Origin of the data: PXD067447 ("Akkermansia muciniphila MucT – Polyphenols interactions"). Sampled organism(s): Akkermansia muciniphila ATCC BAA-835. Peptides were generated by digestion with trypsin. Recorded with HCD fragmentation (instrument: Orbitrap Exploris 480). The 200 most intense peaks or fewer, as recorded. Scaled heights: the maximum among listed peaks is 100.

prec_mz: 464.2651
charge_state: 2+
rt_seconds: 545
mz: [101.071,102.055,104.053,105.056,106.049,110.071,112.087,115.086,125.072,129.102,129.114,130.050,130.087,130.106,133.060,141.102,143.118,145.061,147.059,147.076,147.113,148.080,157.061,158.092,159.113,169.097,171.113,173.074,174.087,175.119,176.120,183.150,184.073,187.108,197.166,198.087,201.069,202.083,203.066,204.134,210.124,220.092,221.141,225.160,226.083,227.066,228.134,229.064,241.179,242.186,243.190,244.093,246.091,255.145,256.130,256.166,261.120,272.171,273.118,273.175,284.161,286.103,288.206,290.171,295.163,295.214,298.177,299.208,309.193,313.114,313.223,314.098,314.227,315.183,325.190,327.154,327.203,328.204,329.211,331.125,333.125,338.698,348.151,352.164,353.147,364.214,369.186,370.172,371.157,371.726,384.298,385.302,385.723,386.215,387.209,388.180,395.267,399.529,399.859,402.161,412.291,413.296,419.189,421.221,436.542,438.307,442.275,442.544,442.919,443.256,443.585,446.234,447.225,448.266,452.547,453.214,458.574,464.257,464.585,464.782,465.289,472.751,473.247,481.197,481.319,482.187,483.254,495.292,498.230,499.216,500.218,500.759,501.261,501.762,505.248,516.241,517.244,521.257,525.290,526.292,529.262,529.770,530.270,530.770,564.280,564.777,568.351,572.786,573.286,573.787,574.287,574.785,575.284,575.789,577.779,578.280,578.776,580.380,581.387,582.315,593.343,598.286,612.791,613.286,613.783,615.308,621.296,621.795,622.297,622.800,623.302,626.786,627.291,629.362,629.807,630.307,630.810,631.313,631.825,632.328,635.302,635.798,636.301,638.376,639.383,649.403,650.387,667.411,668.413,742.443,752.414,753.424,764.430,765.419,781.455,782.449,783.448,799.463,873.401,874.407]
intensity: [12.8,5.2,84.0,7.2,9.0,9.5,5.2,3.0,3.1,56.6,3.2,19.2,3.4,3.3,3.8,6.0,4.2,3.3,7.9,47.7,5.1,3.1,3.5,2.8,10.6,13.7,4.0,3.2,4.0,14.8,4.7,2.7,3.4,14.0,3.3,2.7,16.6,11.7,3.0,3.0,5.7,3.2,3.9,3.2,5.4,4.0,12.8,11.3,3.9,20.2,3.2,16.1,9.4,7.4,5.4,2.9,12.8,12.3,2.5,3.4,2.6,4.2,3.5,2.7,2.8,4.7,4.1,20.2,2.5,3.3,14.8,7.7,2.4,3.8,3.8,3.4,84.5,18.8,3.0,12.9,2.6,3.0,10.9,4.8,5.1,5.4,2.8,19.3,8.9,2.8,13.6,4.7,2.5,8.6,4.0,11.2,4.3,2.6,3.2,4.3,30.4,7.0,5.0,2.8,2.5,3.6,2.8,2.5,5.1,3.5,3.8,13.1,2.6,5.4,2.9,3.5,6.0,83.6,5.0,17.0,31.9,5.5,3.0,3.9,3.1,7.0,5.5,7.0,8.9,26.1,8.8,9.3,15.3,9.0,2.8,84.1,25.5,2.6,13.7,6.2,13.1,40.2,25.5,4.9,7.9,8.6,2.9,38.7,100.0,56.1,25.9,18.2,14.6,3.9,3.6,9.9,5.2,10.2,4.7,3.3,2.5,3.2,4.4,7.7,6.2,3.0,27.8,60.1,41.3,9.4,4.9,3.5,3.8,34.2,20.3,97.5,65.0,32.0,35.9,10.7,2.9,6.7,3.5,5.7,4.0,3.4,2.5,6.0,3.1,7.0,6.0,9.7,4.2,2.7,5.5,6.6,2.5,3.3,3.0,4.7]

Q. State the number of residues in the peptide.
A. Length: 9 residues.

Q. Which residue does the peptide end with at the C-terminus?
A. The residue is glutamine (Q).

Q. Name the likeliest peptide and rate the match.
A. LKAVPASNQ
Estimated probability: 90%

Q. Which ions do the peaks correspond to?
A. 101.07 imm. Q, 130.05 y1-NH3+, 147.08 y1+, 148.08 y1+ isotope, 225.16 b2-NH3+, 242.19 b2+, 243.19 b2+ isotope, 244.09 y2-NH3+, 256.13 internal-PAS, 261.12 y2+, 273.12 internal-ASN, 295.21 b3-H2O+, 299.21 internal-KAV, 313.22 b3+, 314.23 b3+ isotope, 331.13 y3-NH3+, 348.15 y3+, 370.17 internal-PASN, 384.30 a4+, 385.30 a4+ isotope, 395.27 b4-NH3+, 402.16 y4-NH3+, 412.29 b4+, 413.30 b4+ isotope, 419.19 y4+, 498.23 y5-H2O+, 499.22 y5-NH3+, 500.22 y5-NH3+ isotope, 516.24 y5+, 517.24 y5+ isotope, 580.38 b6+, 581.39 b6+ isotope, 598.29 y6-NH3+, 615.31 y6+, 649.40 b7-H2O+, 650.39 b7-NH3+, 667.41 b7+, 668.41 b7+ isotope, 764.43 b8-NH3+, 781.46 b8+

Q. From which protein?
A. Efflux transporter, RND family, MFP subunit (Amuc_0219, B2UMB3), residues 401 to 409.

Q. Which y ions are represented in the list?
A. y1, y2, y3, y4, y5 and y6.

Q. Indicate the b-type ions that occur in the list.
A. b2, b3, b4, b6, b7 and b8.

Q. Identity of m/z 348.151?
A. The peak at m/z 348.151 is the ion y3+, which here means the last 3 residues (SNQ), charge 1+.